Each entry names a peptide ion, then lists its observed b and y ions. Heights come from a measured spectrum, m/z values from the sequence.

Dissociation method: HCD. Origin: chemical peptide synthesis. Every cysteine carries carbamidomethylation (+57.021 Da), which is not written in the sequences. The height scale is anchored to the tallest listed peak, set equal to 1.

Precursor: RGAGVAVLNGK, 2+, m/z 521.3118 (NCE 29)
147.113[0.602] y1;
204.134[0.797] y2;
306.185[0.109] b7(2+);
318.177[0.465] y3;
431.261[0.155] y4;
512.294[0.794] b6;
611.362[1.000] b7;
724.446[0.862] b8;
838.489[0.637] b9;
895.511[0.335] b10

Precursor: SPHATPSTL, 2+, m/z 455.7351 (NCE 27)
132.102[1.000] y1;
185.092[0.102] b2;
233.150[0.736] y2;
247.622[0.018] b5(2+);
296.148[0.091] b6(2+);
320.182[0.029] y3;
322.151[0.145] b3;
339.664[0.099] b7(2+);
390.188[0.168] b8(2+);
393.188[0.235] b4;
417.234[0.120] y4;
494.236[0.958] b5;
591.289[0.045] b6;
678.321[0.460] b7;
779.368[0.562] b8

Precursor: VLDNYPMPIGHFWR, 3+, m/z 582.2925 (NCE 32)
175.119[0.069] y1;
213.160[0.248] b2;
323.166[0.029] y4(2+);
328.187[0.070] b3;
351.677[0.051] y5(2+);
361.198[0.065] y2;
408.219[0.031] y6(2+);
442.230[0.042] b4;
456.746[0.969] y7(2+);
508.267[0.106] y3;
522.266[0.159] y8(2+);
570.792[0.379] y9(2+);
605.293[0.067] b5;
645.326[0.076] y4;
652.324[0.144] y10(2+);
702.346[0.374] b6;
702.347[0.374] y5;
709.345[0.016] y11(2+);
766.859[0.082] y12(2+);
815.431[0.097] y6;
823.401[0.029] y13(2+);
833.386[0.014] b7;
912.484[1.000] y7;
1043.523[0.128] b9;
1043.524[0.128] y8;
1140.577[0.501] y9;
1303.641[0.015] y10

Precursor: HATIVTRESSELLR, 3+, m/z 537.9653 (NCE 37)
175.119[0.431] y1;
209.103[0.639] b2;
288.203[0.017] y2;
310.151[0.025] b3;
401.287[0.119] y3;
423.235[0.020] b4;
530.330[0.023] y4;
545.796[0.024] y9(2+);
595.330[0.093] y10(2+);
606.304[0.024] b11(2+);
617.362[0.053] y5;
651.872[0.141] y11(2+);
662.846[0.029] b12(2+);
702.396[0.877] y12(2+);
704.394[0.110] y6;
737.915[1.000] y13(2+);
833.436[0.132] y7

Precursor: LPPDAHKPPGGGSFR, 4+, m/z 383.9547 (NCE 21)
175.119[0.006] y1;
205.113[0.003] y3(2+);
211.144[0.036] b2;
233.624[0.002] y4(2+);
322.187[0.007] y2;
339.172[0.017] y7(2+);
347.186[0.012] y10(3+);
370.865[0.112] y11(3+);
387.698[0.207] y8(2+);
409.207[0.018] y12(3+);
423.224[0.010] b4;
441.558[0.637] y13(3+);
451.746[0.039] y9(2+);
466.241[0.008] y4;
473.909[1.000] y14(3+);
520.275[0.012] y10(2+);
523.262[0.011] y5;
555.794[0.024] y11(2+);
580.284[0.018] y6;
613.307[0.032] y12(2+);
661.834[0.037] y13(2+);
677.337[0.042] y7;
774.389[0.044] y8;
902.484[0.002] y9

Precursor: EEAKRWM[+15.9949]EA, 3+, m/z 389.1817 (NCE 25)
219.098[0.068] y2;
259.092[0.039] b2;
307.666[0.026] b5(2+);
418.708[0.130] y6(2+);
454.226[1.000] y7(2+);
474.224[0.181] b7(2+);
518.748[0.431] y8(2+);
538.745[0.294] b8(2+)

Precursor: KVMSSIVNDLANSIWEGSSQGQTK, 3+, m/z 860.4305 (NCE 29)
147.113[0.104] y1;
228.171[0.047] b2;
248.160[0.119] y2;
359.211[0.134] b3;
376.219[0.073] y3;
433.241[0.216] y4;
446.243[0.041] b4;
487.752[0.124] b9(2+);
554.257[0.112] y10(2+);
561.299[0.097] y5;
636.834[0.037] b12(2+);
646.359[0.116] b6;
648.331[0.154] y6;
680.350[0.290] b13(2+);
711.336[0.040] y13(2+);
735.363[0.147] y7;
745.428[0.137] b7;
792.385[0.987] y8;
829.932[0.071] b15(2+);
921.427[0.616] y9;
974.498[0.278] b9;
1009.996[0.054] b19(2+);
1087.582[0.182] b10;
1107.506[1.000] y10;
1158.619[0.198] b11;
1220.591[0.136] y11;
1272.662[0.050] b12;
1307.623[0.054] y12;
1359.694[0.095] b13;
1421.666[0.088] y13;
1472.778[0.143] b14

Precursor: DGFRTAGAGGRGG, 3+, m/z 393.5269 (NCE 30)
173.056[0.048] b2;
173.595[0.008] y4(2+);
202.106[0.050] y5(2+);
237.625[0.045] y6(2+);
266.135[0.017] y7(2+);
301.654[0.043] y8(2+);
324.659[0.013] b6(2+);
346.183[0.169] y4;
403.205[1.000] y5;
430.228[0.170] y10(2+);
474.242[0.203] y6;
476.225[0.052] b4;
503.762[0.364] y11(2+);
531.263[0.443] y7;
532.273[0.287] y12(2+);
577.273[0.122] b5;
602.300[0.065] y8;
648.310[0.049] b6;
703.348[0.042] y9;
705.331[0.218] b7

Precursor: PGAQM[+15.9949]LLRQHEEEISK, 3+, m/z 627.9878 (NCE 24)
147.113[0.699] y1;
155.081[0.299] b2;
226.119[0.249] b3;
234.145[0.505] y2;
347.229[0.200] y3;
574.803[0.246] b10(2+);
578.291[0.127] y9(2+);
614.297[0.205] b6;
634.833[0.133] y10(2+);
639.325[0.277] b11(2+);
703.846[0.222] b12(2+);
727.381[0.147] b7;
764.893[0.208] y12(2+);
768.367[0.975] b13(2+);
824.909[0.559] b14(2+);
828.922[0.427] y13(2+);
864.441[0.334] y14(2+);
868.425[0.463] b15(2+);
883.482[0.160] b8;
892.952[1.000] y15(2+);
999.474[0.109] y8;
1011.540[0.119] b9

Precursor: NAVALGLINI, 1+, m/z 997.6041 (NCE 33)
132.102[0.006] y1;
186.087[0.309] b2;
246.145[0.190] y2;
285.156[1.000] b3;
356.193[0.856] b4;
359.229[0.078] y3;
469.277[0.243] b5;
472.313[0.006] y4;
526.298[0.558] b6;
529.334[0.009] y5;
639.382[0.223] b7;
642.419[0.014] y6;
713.456[0.005] y7;
752.466[0.033] b8;
866.509[0.006] b9

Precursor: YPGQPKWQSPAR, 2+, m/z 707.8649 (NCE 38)
175.119[0.084] y1;
246.156[0.005] y2;
261.123[0.114] b2;
318.145[0.120] b3;
343.209[0.074] y3;
430.241[0.136] y4;
436.741[0.025] y7(2+);
446.203[0.114] b4;
485.267[0.121] y8(2+);
549.296[0.006] y9(2+);
558.299[0.147] y5;
577.807[0.028] y10(2+);
626.333[0.190] y11(2+);
671.351[0.004] b6;
744.379[0.331] y6;
872.474[0.113] y7;
969.526[1.000] y8;
985.489[0.005] b8;
1097.585[0.041] y9;
1154.607[0.209] y10;
1251.659[0.034] y11

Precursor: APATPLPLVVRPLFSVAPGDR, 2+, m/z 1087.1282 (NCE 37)
169.097[0.351] b2;
175.119[1.000] y1;
240.134[0.547] b3;
290.146[0.065] y2;
341.182[0.292] b4;
438.235[0.065] b5;
444.220[0.317] y4;
515.257[0.130] y5;
551.319[0.086] b6;
614.326[0.098] y6;
701.358[0.055] y7;
811.972[0.083] y15(2+);
917.041[0.181] y17(2+);
967.565[0.069] y18(2+);
1058.563[0.369] y10;
1658.999[0.102] b16

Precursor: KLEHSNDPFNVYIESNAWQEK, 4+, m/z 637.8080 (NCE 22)
147.113[0.028] y1;
276.155[0.035] y2;
295.650[0.011] y4(2+);
331.169[0.010] y5(2+);
388.190[0.014] y6(2+);
394.856[0.020] b10(3+);
404.214[0.055] y3;
412.698[0.035] b7(2+);
427.879[0.048] b11(3+);
431.706[0.029] y7(2+);
461.225[0.017] b8(2+);
482.233[0.072] b12(3+);
496.228[0.028] y8(2+);
508.288[0.005] b4;
519.928[0.048] b13(3+);
534.759[0.036] b9(2+);
552.770[0.050] y9(2+);
562.942[0.030] b14(3+);
590.293[0.172] y4;
591.781[0.362] b10(2+);
591.953[0.022] b15(3+);
634.301[0.045] y10(2+);
641.315[1.000] b11(2+);
653.646[0.050] b17(3+);
661.330[0.112] y5;
709.363[0.043] b6;
715.673[0.004] b18(3+);
722.846[0.619] b12(2+);
740.857[0.007] y12(2+);
758.359[0.015] b19(3+);
775.373[0.116] y6;
779.388[0.181] b13(2+);
801.373[0.008] b20(3+);
807.377[0.005] y20(3+);
824.390[0.026] b7;
843.910[0.109] b14(2+);
862.405[0.215] y7;
862.918[0.018] y14(2+);
887.426[0.028] b15(2+);
944.447[0.039] b16(2+);
979.966[0.055] b17(2+);
991.448[0.238] y8;
1068.511[0.008] b9;
1104.532[0.123] y9;
1182.554[0.005] b10;
1267.595[0.021] y10;
1281.622[0.009] b11